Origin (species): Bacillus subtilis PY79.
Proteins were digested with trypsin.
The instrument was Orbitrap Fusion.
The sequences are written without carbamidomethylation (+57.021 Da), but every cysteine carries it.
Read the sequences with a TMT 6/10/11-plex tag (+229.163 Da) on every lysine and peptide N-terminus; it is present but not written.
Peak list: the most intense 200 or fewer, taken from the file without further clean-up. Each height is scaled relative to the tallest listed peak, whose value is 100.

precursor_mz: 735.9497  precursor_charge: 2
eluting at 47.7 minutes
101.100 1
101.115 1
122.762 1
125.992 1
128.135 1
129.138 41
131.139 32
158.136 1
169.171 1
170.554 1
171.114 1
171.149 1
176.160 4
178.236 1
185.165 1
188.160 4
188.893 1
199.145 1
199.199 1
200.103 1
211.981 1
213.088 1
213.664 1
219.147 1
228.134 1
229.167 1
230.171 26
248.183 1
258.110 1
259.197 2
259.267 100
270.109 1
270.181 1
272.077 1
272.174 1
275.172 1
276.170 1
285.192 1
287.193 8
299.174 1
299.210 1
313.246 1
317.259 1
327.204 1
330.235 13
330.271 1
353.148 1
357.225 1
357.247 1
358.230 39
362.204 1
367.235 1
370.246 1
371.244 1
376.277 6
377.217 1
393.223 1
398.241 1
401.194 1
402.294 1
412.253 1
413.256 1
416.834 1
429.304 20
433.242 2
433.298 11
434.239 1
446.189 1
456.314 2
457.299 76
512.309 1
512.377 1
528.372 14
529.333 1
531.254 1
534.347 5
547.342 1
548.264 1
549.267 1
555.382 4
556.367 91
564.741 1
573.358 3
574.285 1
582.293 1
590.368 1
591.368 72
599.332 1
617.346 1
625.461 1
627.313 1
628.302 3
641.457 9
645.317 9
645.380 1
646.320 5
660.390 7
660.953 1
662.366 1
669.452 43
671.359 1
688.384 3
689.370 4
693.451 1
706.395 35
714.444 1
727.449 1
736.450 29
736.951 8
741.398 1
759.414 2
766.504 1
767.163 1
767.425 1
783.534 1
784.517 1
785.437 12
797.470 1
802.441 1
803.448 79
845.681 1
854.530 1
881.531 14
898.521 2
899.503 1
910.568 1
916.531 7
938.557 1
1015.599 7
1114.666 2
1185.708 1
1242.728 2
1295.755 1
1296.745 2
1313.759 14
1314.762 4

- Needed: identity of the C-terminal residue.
  It is lysine (K).

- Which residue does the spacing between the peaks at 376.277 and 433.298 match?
  They sit 57.021 apart, and that matches glycine (G) (residue mass 57.021).

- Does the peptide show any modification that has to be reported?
  No.

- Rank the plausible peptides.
  1. GAVVLPNGTGK [90%]

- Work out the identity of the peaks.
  {"128.135": "reporter ion", "129.138": "reporter ion", "131.139": "reporter ion", "171.114": "int AV", "171.149": "int VV-CO", "199.145": "int VV", "230.171": "whole tag", "259.197": "a1", "270.181": "int AVV", "287.193": "b1", "330.235": "a2", "358.230": "b2", "376.277": "y1", "393.223": "y6-NH3 2+", "429.304": "a3", "433.298": "y2", "457.299": "b3", "528.372": "a4", "534.347": "y3", "556.367": "b4", "573.358": "y4-H2O", "591.368": "y4", "641.457": "a5", "669.452": "b5", "688.384": "y5-NH3", "727.449": "precursor-NH3 2+", "766.504": "b6", "785.437": "y6-NH3", "898.521": "y7-NH3"}

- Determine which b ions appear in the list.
  b1, b2, b3, b4, b5 and b6.

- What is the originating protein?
  Large ribosomal subunit protein uL1 (rplA, Q06797), residues 61 to 71.